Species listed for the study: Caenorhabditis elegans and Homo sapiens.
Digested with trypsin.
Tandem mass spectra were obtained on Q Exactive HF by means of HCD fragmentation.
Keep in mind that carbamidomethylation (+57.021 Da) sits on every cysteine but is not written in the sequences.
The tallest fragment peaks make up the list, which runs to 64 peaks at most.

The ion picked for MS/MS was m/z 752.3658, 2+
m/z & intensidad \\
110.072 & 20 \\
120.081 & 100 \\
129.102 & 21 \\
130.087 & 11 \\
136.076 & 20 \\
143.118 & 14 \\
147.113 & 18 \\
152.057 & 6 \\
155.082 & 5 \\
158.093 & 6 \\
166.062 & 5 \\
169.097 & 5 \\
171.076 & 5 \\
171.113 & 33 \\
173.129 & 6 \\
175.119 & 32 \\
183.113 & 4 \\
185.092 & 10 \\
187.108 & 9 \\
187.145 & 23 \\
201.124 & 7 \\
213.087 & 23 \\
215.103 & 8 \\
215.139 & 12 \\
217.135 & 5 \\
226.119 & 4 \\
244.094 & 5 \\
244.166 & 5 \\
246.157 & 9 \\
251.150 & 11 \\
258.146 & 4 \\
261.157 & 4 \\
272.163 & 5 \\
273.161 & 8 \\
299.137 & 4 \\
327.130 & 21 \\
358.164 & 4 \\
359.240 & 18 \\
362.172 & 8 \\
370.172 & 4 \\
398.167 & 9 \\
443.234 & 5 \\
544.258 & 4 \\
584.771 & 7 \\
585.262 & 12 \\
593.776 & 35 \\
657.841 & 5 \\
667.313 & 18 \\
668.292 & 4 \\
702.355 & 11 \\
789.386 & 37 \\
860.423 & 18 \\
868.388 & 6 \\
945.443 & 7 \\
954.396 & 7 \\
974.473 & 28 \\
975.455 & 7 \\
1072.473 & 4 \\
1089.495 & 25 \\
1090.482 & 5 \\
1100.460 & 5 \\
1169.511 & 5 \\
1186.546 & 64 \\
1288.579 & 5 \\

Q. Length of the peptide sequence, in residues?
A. Residue count: 14.

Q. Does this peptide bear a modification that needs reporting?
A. No.

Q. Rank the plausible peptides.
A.
- VAFPDNASNNDLAR (99%)

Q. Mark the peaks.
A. 175.12 = y1+ | 246.16 = y2+ | 359.24 = y3+ | 702.36 = y6+ | 789.39 = y7+ | 860.42 = y8+ | 974.47 = y9+ | 1089.50 = y10+ | 1186.55 = y11+ | 593.78 = y11++ | 667.31 = y12++ | 171.11 = b2+ | 158.09 = y1-NH3+ | 1072.47 = y10-NH3+ | 1169.51 = y11-NH3+ | 584.77 = y11-H2O++ | 585.26 = y11-NH3++ | 143.12 = a2+ | 185.09 = int. PD-CO | 213.09 = int. PD | 327.13 = int. PDN | 398.17 = int. PDNA | 120.08 = imm. F

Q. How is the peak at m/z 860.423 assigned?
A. Ion y8+ is the peak at m/z 860.423: the last 8 residues (ASNNDLAR), charge 1+.

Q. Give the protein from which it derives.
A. 26S proteasome non-ATPase regulatory subunit 3 (rpn-3, Q04908, Caenorhabditis elegans), residues 242 to 255.

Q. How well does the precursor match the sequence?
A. +3.8 ppm, based on a calculated m/z of 752.3630.

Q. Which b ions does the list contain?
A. b2.